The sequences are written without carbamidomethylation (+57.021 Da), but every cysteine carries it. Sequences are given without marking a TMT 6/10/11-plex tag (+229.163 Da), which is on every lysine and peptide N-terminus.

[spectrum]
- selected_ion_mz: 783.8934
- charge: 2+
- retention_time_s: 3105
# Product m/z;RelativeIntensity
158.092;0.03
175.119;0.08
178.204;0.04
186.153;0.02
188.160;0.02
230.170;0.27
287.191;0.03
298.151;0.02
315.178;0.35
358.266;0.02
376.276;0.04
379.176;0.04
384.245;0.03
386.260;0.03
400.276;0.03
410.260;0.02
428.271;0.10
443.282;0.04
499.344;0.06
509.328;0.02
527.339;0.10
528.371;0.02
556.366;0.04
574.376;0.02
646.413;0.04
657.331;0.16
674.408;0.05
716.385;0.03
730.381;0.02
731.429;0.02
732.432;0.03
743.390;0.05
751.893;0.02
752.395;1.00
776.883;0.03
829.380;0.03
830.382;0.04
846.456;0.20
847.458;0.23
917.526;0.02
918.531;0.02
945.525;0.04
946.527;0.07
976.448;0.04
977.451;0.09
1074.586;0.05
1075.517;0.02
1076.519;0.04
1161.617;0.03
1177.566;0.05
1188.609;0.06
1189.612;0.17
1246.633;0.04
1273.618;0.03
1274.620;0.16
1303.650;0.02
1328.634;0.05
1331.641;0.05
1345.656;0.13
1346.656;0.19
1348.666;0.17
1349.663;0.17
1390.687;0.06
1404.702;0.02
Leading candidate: PTVFGDVQDGM[+15.9949]R (very high, 99%)
Modifications: oxidation on M11 | Molecular formula: C64[13C]4H108N17[15N]O22S | Calculated mass: 1565.7711 Da | Error: +0.7 ppm | Matched intensity: 34% | Backbone bonds with an ion: 8 of 11 | From protein: Aldehyde dehydrogenase X, mitochondrial (Aldh1b1, Q9CZS1) | Location: 402-413 | Observed mass: 1565.772 Da | Order taken from the database: P1-T2, Q8-D9, G10-M11
Fragment matches:
y(1): 175.119
y(3): 379.176
b(2): 428.271
b(3): 527.339
b(4): 674.408
b(5): 731.429
b(6): 846.456
b(7): 945.525
b(9): 1188.609
y(1)-NH3: 158.092
y(3)-CH4SO: 315.178
y(6)-CH4SO: 657.331
y(8)-CH4SO: 829.380
y(9)-CH4SO: 976.448
y(10)-CH4SO: 1075.517
b(2)-H2O: 410.260
b(3)-H2O: 509.328
a(2): 400.276
a(3): 499.344
a(4): 646.413
a(7): 917.526
parent-CH4SO++: 751.893
tag ion: 230.170

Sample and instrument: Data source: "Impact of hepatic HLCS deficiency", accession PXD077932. organism=Mus musculus. Proteins were subjected to digestion with trypsin. Instrument and fragmentation method: Orbitrap Fusion Lumos, HCD.